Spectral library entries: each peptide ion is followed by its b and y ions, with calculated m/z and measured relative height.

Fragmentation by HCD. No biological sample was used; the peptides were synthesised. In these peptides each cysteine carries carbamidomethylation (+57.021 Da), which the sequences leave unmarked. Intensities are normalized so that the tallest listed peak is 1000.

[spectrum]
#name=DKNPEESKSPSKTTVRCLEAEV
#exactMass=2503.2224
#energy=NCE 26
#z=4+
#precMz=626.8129
ProductMz Abundance annotation
118.086 375 y1
244.129 286 b2
247.129 54 y2
358.172 161 b3
455.225 18 b4
648.986 36 b17+++
664.328 54 b12++
686.681 71 b18+++
713.310 36 b6
716.360 89 y19+++
729.695 339 b19+++
745.388 18 y13++
753.374 696 b20+++
754.374 179 y20+++
788.904 54 y14++
796.388 1000 b21+++
797.072 607 y21+++
972.976 36 b17++
1129.558 36 b20++

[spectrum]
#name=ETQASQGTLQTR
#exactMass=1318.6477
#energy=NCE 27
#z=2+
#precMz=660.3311
ProductMz Abundance annotation
175.119 70 y1
231.098 50 b2
276.167 220 y2
359.156 180 b3
404.225 230 y3
430.193 160 b4
445.738 30 y8++
517.225 50 b5
517.309 220 y4
545.286 190 y10++
595.810 40 y11++
618.357 170 y5
645.284 30 b6
675.378 1000 y6
702.305 10 b7
803.437 530 y7
890.469 990 y8
961.506 620 y9
1089.565 130 y10

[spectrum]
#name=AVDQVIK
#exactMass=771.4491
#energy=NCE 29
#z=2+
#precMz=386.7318
ProductMz Abundance annotation
147.113 290 y1
171.113 410 b2
260.197 620 y2
286.140 30 b3
351.213 10 y6++
359.265 250 y3
414.198 30 b4
487.324 150 y4
513.267 10 b5
602.351 1000 y5
701.419 130 y6

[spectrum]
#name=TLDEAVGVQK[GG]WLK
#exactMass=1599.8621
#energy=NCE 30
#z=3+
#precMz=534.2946
ProductMz Abundance annotation
147.113 260 y1
215.139 310 b2
260.197 110 y2
330.166 70 b3
408.740 40 y5++
446.276 180 y3
458.274 70 y6++
459.209 30 b4
486.785 60 y7++
530.246 90 b5
536.319 160 y8++
571.838 110 y9++
636.359 40 y10++
686.336 80 b7
688.414 250 y4
693.872 230 y11++
750.414 20 y12++
785.404 30 b8
816.473 410 y5
915.541 150 y6
972.562 1000 y7
1071.631 200 y8
1142.668 80 y9

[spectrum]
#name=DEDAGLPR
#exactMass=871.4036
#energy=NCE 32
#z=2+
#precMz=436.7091
ProductMz Abundance annotation
175.119 80 y1
245.077 400 b2
272.172 340 y2
360.104 210 b3
385.256 80 y3
442.277 650 y4
513.314 690 y5
628.341 1000 y6

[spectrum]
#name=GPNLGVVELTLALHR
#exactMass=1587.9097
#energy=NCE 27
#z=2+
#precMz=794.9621
ProductMz Abundance annotation
155.081 30 b2
175.119 140 y1
269.124 260 b3
312.178 160 y2
382.208 240 b4
425.262 200 y3
439.230 160 b5
496.299 200 y4
538.298 420 b6
604.362 80 y11++
609.383 180 y5
637.367 180 b7
660.904 80 y12++
710.431 330 y6
717.925 40 y13++
823.515 310 y7
879.493 80 b9
952.557 570 y8
980.541 60 b10
1051.626 1000 y9
1150.694 250 y10
1164.662 50 b12
1207.716 690 y11
1320.800 110 y12

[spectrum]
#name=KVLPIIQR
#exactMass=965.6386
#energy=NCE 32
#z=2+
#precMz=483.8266
ProductMz Abundance annotation
175.119 30 y1
228.171 70 b2
313.703 120 y5++
341.255 100 b3
370.245 40 y6++
416.262 40 y3
529.346 50 y4
626.398 1000 y5
739.482 570 y6
838.551 270 y7